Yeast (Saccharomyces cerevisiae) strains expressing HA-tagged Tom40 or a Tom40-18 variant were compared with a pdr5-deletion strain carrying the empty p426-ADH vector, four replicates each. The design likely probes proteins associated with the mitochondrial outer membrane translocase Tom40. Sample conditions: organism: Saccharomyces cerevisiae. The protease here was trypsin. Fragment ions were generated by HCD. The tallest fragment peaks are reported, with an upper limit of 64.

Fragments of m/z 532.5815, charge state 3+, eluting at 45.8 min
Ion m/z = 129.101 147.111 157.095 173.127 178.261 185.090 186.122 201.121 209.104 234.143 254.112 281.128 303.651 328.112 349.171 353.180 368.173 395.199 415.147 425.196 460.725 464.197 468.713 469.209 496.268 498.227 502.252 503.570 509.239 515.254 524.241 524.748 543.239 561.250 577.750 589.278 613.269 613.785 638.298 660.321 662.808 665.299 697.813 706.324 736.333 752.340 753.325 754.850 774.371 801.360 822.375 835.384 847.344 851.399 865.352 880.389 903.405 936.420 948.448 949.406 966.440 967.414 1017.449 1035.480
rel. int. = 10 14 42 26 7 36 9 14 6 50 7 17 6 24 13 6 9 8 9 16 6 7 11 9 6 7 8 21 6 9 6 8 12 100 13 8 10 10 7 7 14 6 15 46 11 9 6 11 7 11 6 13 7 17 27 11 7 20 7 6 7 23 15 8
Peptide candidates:
#1 SPSVAHNENVPDDSK | 0.99
Modifications: none | Formula: C65H102N20O27 | Mass error: +0.2 ppm | Explained intensity: 62%
Peak annotations: 147.111 [y1]; 234.143 [y2]; 349.171 [y3]; 464.197 [y4]; 561.250 [y5]; 281.128 [y5++]; 660.321 [y6]; 774.371 [y7]; 903.405 [y8]; 1017.449 [y9]; 577.750 [y10++]; 613.269 [y11++]; 662.808 [y12++]; 706.324 [y13++]; 754.850 [y14++]; 503.570 [y14+++]; 185.090 [b2]; 822.375 [b8]; 936.420 [b9]; 468.713 [b9++]; 1035.480 [b10]; 129.101 [y1-H2O]; 543.239 [y5-H2O]; 697.813 [y13-NH3++]; 254.112 [b3-H2O]; 353.180 [b4-H2O]; 509.239 [b10-H2O++]; 157.095 [a2]; 209.104 [int. AH]; 328.112 [int. PDD]; 415.147 [int. PDDS]